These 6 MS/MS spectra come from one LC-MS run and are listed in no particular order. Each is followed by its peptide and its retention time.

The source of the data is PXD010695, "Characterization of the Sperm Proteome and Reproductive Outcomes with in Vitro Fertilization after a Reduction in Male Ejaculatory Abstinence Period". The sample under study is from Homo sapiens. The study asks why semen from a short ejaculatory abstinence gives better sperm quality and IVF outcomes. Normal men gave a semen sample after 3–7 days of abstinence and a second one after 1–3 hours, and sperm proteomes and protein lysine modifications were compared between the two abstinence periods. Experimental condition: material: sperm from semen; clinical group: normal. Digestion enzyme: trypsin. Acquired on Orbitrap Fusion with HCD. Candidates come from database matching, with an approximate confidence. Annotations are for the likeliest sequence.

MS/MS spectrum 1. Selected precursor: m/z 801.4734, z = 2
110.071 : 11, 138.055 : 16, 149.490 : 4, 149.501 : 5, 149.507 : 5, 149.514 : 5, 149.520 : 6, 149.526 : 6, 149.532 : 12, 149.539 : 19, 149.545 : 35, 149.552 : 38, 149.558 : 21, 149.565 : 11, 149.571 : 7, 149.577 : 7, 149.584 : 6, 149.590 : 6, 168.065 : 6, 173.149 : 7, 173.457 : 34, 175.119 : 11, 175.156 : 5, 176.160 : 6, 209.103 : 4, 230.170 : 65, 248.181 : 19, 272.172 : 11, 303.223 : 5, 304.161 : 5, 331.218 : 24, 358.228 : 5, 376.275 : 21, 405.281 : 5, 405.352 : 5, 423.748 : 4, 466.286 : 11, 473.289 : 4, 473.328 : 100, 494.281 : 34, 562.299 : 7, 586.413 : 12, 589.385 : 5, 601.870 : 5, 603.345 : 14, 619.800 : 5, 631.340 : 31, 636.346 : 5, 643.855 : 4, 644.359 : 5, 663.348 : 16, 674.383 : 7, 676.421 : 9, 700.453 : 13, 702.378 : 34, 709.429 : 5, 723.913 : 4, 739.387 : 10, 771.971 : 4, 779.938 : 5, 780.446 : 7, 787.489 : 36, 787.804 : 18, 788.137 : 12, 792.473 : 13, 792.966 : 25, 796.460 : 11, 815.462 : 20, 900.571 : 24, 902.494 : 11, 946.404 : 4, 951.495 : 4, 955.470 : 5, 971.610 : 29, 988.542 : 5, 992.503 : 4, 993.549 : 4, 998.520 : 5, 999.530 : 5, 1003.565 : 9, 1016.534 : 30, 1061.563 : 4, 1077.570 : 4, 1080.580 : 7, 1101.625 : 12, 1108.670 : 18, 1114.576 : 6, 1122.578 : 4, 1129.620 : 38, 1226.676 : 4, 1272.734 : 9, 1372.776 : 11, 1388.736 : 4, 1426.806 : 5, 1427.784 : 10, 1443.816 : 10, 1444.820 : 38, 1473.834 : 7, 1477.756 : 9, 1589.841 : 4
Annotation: imm H 110.071, HA internal 209.103, tag ion 230.170, a1 303.223, b1 331.218, y1 376.275, a2 466.286, y2 473.328, b2 494.281, y3 586.413, a3 603.345, b3 631.340, a4 674.383, y4 700.453, b4 702.378, y5 787.489, p-H2O++ 792.473, p-NH3++ 792.966, b5 815.462, y6 900.571, b6 902.494, y7 971.610, a7 988.542, b7-H2O 998.520, b7-H2O iso1 999.530, b7 1016.534, a8 1101.625, y8 1108.670, b8 1129.620, b9 1226.676
Sequences that fit:
1. [TMT6plex]-TYHALSNLPK[TMT6plex] | 99%
Eluted at 19.7 min

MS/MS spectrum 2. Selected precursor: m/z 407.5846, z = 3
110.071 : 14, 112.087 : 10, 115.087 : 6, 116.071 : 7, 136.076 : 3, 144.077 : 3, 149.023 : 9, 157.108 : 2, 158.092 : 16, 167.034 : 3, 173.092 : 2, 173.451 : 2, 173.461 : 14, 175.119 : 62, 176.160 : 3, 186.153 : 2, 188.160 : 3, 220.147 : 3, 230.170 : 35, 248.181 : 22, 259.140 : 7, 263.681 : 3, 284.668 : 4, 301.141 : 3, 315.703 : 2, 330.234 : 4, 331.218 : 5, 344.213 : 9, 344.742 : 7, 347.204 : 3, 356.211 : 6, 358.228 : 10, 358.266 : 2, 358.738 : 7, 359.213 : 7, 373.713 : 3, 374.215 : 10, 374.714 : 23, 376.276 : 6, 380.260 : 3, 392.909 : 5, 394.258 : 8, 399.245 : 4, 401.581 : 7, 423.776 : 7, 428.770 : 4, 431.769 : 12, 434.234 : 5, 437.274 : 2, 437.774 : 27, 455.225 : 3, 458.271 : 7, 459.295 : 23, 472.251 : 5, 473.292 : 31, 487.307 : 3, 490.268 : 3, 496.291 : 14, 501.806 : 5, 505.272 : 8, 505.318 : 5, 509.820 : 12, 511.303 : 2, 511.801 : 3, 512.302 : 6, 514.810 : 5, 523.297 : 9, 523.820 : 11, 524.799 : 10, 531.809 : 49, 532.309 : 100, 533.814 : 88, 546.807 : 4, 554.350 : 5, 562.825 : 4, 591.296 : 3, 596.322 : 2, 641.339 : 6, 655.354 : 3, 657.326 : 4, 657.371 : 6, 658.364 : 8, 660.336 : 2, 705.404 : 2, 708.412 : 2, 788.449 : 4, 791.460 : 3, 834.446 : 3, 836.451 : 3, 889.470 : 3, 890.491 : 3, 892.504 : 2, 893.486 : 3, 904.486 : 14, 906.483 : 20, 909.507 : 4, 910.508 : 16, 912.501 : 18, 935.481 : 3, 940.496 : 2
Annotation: imm R-NH3 112.087, y1-H2O 157.108, y1-NH3 158.092, y1 175.119, tag ion 230.170, y2-NH3 259.140, a1 331.218, y3 347.204, b2++ 358.738, b1 359.213, b3++ 394.258, p-H2O+++ 401.581, b4-H2O++ 428.770, y6++ 431.769, y4 434.234, b4++ 437.774, b5++ 473.292, y5 505.272, b6-H2O++ 514.810, b6++ 523.820
Sequences that fit:
1. [TMT6plex]-EK[TMT6plex]ASATR | 99%
Eluted at 7.7 min

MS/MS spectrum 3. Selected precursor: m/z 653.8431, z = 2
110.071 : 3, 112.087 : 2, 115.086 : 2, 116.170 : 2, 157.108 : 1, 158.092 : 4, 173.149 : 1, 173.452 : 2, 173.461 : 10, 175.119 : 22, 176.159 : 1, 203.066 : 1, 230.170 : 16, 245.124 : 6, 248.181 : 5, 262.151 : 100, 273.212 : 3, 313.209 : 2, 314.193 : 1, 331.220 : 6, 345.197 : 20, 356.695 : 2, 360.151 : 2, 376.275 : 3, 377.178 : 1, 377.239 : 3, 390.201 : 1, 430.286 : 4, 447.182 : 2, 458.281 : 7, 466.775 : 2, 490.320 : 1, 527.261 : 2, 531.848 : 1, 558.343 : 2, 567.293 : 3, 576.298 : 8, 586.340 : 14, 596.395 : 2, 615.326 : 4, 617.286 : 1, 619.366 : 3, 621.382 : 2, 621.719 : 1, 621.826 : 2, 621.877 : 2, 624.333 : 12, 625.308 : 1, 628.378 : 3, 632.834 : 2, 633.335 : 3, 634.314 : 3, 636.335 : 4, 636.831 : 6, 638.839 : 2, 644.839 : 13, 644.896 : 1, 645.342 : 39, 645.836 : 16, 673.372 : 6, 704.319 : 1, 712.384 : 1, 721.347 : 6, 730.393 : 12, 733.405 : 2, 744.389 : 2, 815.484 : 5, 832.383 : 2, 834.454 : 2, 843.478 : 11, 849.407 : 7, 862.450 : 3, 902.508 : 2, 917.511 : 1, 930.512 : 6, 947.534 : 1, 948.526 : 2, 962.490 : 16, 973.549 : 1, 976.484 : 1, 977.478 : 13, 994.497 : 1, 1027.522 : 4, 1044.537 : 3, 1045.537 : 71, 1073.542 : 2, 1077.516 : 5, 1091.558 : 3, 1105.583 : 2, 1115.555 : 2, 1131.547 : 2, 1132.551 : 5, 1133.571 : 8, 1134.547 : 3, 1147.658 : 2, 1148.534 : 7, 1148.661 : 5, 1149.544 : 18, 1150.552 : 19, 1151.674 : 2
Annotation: imm R-NH3 112.087, y1-H2O 157.108, y1-NH3 158.092, y1 175.119, SD internal 203.066, tag ion 230.170, y2-NH3 245.124, y2 262.151, b1 345.197, y3-NH3 360.151, y3 377.178, a2 430.286, y4-NH3 447.182, b2 458.281, a3 558.343, b3 586.340, y6-NH3 617.286, y6 634.314, p-H2O++ 644.839, b4 673.372, y7-NH3 704.319, b5-H2O 712.384, y7 721.347, b5 730.393, a6 815.484, y8-NH3 832.383, b6 843.478, y8 849.407, a7 902.508, b7 930.512, y9 962.490, b8-H2O 1027.522, b8 1045.537
Sequences that fit:
1. [TMT6plex]-DIQSGLSDSR | 99%
Eluted at 16.2 min

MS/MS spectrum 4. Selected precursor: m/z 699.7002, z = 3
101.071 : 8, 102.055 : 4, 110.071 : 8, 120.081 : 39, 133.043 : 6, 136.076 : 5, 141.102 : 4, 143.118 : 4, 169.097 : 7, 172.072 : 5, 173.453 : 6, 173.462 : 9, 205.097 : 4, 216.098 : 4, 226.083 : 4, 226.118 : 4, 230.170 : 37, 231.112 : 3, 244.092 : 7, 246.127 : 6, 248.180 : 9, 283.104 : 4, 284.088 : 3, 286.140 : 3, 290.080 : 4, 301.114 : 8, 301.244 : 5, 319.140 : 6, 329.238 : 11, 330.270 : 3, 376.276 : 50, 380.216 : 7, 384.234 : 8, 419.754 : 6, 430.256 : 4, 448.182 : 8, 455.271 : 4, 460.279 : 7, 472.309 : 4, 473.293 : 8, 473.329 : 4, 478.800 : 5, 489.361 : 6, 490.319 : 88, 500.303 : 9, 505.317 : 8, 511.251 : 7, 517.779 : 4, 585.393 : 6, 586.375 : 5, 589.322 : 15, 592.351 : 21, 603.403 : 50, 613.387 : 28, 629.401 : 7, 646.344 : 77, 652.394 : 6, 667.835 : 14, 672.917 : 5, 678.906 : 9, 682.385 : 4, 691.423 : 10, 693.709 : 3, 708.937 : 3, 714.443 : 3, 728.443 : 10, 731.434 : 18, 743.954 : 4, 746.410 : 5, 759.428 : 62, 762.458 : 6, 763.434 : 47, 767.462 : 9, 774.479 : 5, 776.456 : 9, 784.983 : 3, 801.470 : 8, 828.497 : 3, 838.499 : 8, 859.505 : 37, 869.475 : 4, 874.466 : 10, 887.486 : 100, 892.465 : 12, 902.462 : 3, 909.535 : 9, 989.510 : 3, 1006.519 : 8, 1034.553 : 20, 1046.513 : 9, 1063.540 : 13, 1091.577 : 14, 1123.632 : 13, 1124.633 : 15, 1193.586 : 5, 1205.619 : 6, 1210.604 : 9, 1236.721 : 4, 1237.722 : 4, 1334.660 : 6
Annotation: imm Q 101.071, imm E 102.055, imm F 120.081, imm C(cam) 133.043, GN internal 172.072, FG internal 205.097, NE-CO internal 216.098, NE-H2O internal 226.083, tag ion 230.170, NE internal 244.092, GNE-H2O internal 283.104, EC[Carbamidomethyl] internal 290.080, GNE internal 301.114, a1 301.244, FGN internal 319.140, b1 329.238, y1 376.276, FGNE internal 448.182, b2 460.279, y2-H2O 472.309, y2-NH3 473.293, y2 490.319, y3-H2O 585.393, y3-NH3 586.375, b3 589.322, y3 603.403, b4 646.344, a5 731.434, y4-NH3 746.410, b5 759.428, y4 763.434, b6-H2O 869.475, y5-H2O 874.466, b6 887.486, y6 1006.519, b7 1034.553, y7-NH3 1046.513, y7 1063.540, b8 1091.577, y8-NH3 1193.586, b9 1205.619, y8 1210.604, b10 1334.660
Sequences that fit:
1. [TMT6plex]-VMEGLQFGNEC[Carbamidomethyl]LNK[TMT6plex] | 99%
Probable second peptide in the scan: [TMT6plex]-GVNLPGAAVDLPAVSEK[TMT6plex] (3+), giving b3 500.303, y2 505.317, y3 592.351, b4 613.387, y4 691.423, y5 762.458, b6 767.462, b7 838.499, y6 859.505, b8 909.535, b10 1123.632, b11 1236.721
Eluted at 29.3 min

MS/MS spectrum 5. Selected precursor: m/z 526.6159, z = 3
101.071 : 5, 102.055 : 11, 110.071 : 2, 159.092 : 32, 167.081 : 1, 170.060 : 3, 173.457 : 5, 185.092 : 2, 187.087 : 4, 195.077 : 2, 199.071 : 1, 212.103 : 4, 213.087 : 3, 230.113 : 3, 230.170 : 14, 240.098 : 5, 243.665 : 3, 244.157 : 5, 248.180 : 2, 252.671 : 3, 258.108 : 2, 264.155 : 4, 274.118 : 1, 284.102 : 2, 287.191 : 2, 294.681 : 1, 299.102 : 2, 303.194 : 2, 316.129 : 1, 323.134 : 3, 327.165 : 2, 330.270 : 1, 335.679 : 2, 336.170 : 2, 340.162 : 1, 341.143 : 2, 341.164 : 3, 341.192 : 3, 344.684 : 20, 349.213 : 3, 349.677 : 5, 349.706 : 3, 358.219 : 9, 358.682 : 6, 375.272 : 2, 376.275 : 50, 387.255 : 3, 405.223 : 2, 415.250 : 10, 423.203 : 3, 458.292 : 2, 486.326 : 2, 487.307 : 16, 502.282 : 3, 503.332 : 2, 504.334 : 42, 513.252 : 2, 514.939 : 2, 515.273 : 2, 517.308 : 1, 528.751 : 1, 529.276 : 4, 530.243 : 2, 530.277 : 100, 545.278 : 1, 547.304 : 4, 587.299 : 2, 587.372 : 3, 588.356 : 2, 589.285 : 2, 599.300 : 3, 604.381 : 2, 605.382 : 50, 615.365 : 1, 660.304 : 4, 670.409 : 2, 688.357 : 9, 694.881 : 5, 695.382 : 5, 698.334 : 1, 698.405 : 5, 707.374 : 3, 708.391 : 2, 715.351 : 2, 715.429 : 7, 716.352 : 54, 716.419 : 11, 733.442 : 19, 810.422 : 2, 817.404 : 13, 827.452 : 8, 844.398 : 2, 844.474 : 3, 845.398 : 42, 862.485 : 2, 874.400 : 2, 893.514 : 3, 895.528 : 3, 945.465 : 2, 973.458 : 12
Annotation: imm Q 101.071, imm E 102.055, imm W 159.092, QT-H2O internal 212.103, QT internal 230.113, tag ion 230.170, EQ-H2O internal 240.098, y2-NH3++ 244.157, y2++ 252.671, EQ internal 258.108, b1 287.191, y3-NH3++ 294.681, y3++ 303.194, WE internal 316.129, y4-H2O++ 358.219, y1 376.275, a2 387.255, b2 415.250, y2-H2O 486.326, y2-NH3 487.307, a3 502.282, y2 504.334, b3-NH3 513.252, b3 530.277, y3-H2O 587.372, y3-NH3 588.356, y3 605.382, a4 688.357, y4-H2O 715.429, b4 716.352, y4-NH3 716.419, y4 733.442, a5 817.404, y5-H2O 844.474, b5 845.398, y5 862.485, a6 945.465, b6 973.458
Sequences that fit:
1. [TMT6plex]-GQDWEQTQK[TMT6plex] | 99%
Probable second peptide in the scan: [TMT6plex]-DAEDVDLNHYR (3+), giving b3 545.278, y4 589.285, b4 660.304, b6 874.400
Eluted at 17.5 min

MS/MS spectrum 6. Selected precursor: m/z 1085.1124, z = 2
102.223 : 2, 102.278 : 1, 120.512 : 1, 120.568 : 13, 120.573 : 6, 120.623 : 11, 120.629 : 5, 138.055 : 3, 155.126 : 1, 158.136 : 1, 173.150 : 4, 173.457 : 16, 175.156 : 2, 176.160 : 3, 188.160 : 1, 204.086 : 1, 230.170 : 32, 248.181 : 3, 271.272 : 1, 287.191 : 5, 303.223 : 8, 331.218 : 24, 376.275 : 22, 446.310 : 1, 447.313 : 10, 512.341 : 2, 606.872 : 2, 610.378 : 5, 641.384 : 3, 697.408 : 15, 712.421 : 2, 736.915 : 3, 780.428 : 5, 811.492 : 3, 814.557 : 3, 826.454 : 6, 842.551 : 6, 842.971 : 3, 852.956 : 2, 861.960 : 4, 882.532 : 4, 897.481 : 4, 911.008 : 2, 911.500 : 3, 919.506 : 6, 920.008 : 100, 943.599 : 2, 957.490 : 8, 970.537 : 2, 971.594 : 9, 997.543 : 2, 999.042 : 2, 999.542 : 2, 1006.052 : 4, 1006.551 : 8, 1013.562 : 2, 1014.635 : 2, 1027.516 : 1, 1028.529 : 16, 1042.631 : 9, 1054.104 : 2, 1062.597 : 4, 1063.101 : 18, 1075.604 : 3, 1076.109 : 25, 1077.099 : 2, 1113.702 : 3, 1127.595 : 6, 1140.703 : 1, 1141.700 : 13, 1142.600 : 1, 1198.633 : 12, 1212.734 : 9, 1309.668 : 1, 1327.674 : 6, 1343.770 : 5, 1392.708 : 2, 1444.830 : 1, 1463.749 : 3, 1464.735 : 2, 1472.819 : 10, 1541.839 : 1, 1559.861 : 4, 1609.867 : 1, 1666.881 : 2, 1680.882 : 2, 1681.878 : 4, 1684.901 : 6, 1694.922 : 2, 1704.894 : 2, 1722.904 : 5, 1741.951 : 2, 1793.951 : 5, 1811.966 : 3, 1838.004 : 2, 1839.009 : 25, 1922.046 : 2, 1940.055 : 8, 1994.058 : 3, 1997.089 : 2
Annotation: tag ion 230.170, a1 303.223, b1 331.218, y1 376.275, y2 447.313, PGK[TMT6plex] internal 512.341, b8++ 606.872, y3 610.378, PGK[TMT6plex]E internal 641.384, y4 697.408, PGK[TMT6plex]EA internal 712.421, b10++ 736.915, b11++ 780.428, PGK[TMT6plex]EAV internal 811.492, a4 814.557, y5 826.454, b4 842.551, y11++ 842.971, b12-H2O++ 852.956, b12++ 861.960, b13++ 897.481, y13-H2O++ 911.008, y13-NH3++ 911.500, y13++ 920.008, a5 943.599, y6 957.490, b5 971.594, a6 1014.635, y7 1028.529, b6 1042.631, p-H2O++ 1076.109, a7 1113.702, y8 1127.595, b7 1141.700, y9 1198.633, b8 1212.734, y10-H2O 1309.668, y10 1327.674, b9 1343.770, a10 1444.830, b10 1472.819, b11-H2O 1541.839, b11 1559.861, a12 1694.922, b12-H2O 1704.894, b12 1722.904, y12 1741.951, b13 1793.951, y13 1839.009
Sequences that fit:
1. [TMT6plex]-TPGK[TMT6plex]EAVAMESYAK[TMT6plex] | 99%
Eluted at 21.4 min